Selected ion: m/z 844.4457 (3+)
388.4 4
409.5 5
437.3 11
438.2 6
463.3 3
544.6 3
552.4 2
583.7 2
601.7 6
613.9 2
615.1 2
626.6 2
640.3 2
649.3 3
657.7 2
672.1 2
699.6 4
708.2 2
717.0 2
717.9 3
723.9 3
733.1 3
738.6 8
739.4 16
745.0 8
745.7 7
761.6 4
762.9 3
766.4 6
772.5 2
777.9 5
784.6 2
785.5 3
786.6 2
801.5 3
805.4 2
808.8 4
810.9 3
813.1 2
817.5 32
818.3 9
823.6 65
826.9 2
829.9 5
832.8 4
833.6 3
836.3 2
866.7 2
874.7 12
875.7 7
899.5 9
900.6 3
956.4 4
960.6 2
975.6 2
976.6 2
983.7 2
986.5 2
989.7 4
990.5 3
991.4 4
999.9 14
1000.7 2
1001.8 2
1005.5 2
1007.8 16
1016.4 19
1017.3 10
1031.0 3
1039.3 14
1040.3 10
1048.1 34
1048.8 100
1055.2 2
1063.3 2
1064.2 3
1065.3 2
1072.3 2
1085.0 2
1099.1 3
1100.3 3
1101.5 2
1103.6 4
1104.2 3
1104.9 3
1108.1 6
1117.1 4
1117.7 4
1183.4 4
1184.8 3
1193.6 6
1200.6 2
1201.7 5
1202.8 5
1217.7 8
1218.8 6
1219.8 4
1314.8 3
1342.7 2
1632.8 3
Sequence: SIVHPSYN(deam)SNTLNNDIM(ox)LIKLK
Probability: 70%
Lower-ranked matches: SIVHPSYNSN(deam)TLNNDIM(ox)LIKLK (10%); SIVHPSYNSNTLN(deam)NDIM(ox)LIKLK (10%)
Too few site-determining ions to place the modification firmly.
Precursor neutral mass: 2530.315 Da
Peak assignments (top candidate):
1048.1: y18^2+
1016.4: b18^2+
1039.3: y18-18^2+
999.9: y17^2+
874.7: y7 or y15^2+
437.3: b4
899.5: b8
1217.7: y10
745.0: y19^3+
1218.8: y10 isotope
766.4: b7-18
1201.7: b11
1202.8: b11 isotope
989.7: y8
761.6: y6
1103.6: y9
388.4: y3
1314.8: b12
900.6: b8 isotope
986.5: b9

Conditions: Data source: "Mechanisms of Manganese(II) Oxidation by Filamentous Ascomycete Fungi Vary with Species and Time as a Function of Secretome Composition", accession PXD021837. For digestion, trypsin was used. Measurements were performed with LTQ Orbitrap as the instrument. Low-resolution MS/MS; allow 0.5 m/z on fragment masses.